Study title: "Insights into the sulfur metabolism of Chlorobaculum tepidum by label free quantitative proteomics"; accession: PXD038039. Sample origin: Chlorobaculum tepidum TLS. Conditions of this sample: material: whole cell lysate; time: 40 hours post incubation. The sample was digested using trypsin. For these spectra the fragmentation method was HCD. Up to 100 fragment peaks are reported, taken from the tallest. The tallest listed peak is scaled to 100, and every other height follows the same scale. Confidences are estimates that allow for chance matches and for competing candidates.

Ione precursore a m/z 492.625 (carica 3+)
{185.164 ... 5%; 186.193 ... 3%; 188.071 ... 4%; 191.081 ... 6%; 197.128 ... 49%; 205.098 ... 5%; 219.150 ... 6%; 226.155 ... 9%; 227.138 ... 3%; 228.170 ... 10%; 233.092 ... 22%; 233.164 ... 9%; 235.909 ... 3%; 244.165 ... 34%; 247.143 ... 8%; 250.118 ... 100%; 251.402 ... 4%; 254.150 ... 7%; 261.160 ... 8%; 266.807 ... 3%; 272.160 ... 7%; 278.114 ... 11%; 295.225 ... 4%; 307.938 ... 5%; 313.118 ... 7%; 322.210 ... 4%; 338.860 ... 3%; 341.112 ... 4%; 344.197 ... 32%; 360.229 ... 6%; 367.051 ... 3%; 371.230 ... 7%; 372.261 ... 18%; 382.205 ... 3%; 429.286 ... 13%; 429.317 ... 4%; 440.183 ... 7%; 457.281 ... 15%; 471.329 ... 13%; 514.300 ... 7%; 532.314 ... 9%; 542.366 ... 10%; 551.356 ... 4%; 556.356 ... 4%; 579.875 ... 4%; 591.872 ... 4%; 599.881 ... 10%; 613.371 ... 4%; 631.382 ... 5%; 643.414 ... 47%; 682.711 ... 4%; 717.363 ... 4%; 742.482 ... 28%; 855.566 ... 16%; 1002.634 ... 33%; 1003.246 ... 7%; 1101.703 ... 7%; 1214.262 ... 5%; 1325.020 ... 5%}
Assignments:
244.165,y2 +PK
372.261,y3 +K
471.329,y4 +V
542.366,y5 +A
643.414,y6 +T
322.210,y6(2+)
742.482,y7 +V
855.566,y8 +L
1002.634,y9 +F
1101.703,y10 +V
551.356,y10(2+)
599.881,y11(2+) +P
278.114,b2 +NY
226.155,y2-H2O
227.138,y2-NH3
717.363,b6-NH3
250.118,a2
197.128,internal PV
219.150,internal VF-CO
228.170,internal VK
233.164,internal FL-CO
247.143,internal VF
254.150,internal VTA-H2O
261.160,internal FL
272.160,internal VTA
344.197,internal PVF
360.229,internal VFL
371.230,internal VTAV
457.281,internal PVFL
Interpretation: NYPVFLVTAVKPK
Probability: 0.99
Could also be: -
Theoretical neutral mass: 1474.8548 Da
Explained intensity: 76%
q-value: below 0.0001
Source protein: Methyltransferase, putative (CT0890, Q8KE04)
Residues: 206-218
Protein's organism: Chlorobaculum tepidum
Measured neutral mass: 1474.853 Da
Residues the ladder does not order: N1-Y2, P12-K13